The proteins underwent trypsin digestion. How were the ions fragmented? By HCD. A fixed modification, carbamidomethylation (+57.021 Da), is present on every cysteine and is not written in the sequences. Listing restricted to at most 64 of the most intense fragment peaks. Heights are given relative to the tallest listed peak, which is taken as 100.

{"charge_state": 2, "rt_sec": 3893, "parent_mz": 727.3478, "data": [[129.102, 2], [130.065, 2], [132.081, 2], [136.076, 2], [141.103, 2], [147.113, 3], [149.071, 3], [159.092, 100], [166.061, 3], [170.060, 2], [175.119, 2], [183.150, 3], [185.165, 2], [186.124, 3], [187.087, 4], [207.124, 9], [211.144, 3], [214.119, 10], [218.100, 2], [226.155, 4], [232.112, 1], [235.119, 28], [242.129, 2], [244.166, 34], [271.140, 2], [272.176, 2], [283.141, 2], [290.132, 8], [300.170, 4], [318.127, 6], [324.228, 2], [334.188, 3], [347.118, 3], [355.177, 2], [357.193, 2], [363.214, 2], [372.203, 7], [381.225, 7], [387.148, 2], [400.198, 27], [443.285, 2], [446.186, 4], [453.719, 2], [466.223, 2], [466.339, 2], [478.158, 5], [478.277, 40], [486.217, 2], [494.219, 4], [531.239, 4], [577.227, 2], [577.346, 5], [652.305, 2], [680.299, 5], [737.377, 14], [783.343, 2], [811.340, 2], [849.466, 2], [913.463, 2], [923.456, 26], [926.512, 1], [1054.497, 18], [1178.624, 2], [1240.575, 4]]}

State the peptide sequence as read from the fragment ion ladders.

Neutral precursor mass: 1452.681 Da, from m/z 727.3478 at charge 2+.

For the y series, read from the C-terminus and start from water plus a proton (19.018):
y1 147.113: +128.095 = K
y2 244.166: +97.053 = P
y3 381.225: +137.059 = H
y4 478.277: +97.052 = P
y5 577.346: +99.069 = V
y6 737.377: +160.031 = C(+57.02)
y7 923.456: +186.079 = W
y8 1054.497: +131.041 = M
y9 1240.575: +186.078 = W
Remainder from the last y ion to MH+: 213.11 = a gap that may be G + R, or N + V (this step gives no order)

b series, read from the N-terminus, starting from a proton (1.007):
b2 214.119: +213.112 = a gap that may be G + R, or N + V (this step gives no order)
b3 400.198: +186.079 = W
b4 531.239: +131.041 = M

Together the steps give {213.112}WMWCVPHPK, with each open stretch written as its mass.

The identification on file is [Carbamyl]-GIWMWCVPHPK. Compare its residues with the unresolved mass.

213.112 Da is [Carbamyl]-GI, whose residues add up to 213.111.
Whole peptide: calculated 1452.679 Da, measured 1452.681.

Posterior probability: 0.99
Fragment ions: y_1-18 = 129.10 | y_1 = 147.11 | W immonium = 159.09 | a_2 = 186.12 | int. PH-28 = 207.12 | b_2 = 214.12 | y_2-18 = 226.16 | int. PH = 235.12 | y_2 = 244.17 | int. IW-28 = 272.18 | int. WM-28 = 290.13 | int. IW = 300.17 | int. WM = 318.13 | int. VPH = 334.19 | int. WC = 347.12 | y_3-18 = 363.21 | a_3 = 372.20 | y_3 = 381.23 | b_3 = 400.20 | int. WCV = 446.19 | y_7-17(2+) = 453.72 | int. MWC = 478.16 | y_4 = 478.28 | int. CVPH = 494.22 | b_4 = 531.24 | int. MWCV = 577.23 | y_5 = 577.35 | y_6 = 737.38 | y_7 = 923.46 | y_8 = 1054.50 | y_9 = 1240.58